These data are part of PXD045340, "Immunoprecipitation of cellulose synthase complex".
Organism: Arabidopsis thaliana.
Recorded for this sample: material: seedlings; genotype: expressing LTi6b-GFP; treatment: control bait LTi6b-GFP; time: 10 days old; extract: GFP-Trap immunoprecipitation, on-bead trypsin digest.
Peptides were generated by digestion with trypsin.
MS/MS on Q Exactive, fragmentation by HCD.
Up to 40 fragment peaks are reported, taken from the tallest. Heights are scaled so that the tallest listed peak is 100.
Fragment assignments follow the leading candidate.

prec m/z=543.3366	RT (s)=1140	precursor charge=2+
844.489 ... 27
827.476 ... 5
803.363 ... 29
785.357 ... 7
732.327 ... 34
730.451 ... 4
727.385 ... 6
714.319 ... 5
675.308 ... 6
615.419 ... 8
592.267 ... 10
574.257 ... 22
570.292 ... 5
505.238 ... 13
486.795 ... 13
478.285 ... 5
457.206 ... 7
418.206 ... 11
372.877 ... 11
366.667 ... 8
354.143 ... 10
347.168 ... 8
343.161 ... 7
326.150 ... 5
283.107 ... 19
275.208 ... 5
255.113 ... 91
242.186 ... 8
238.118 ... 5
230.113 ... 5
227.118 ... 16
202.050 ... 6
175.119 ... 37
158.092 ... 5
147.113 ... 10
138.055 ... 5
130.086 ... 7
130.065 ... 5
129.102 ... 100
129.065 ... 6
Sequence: no peptide assigned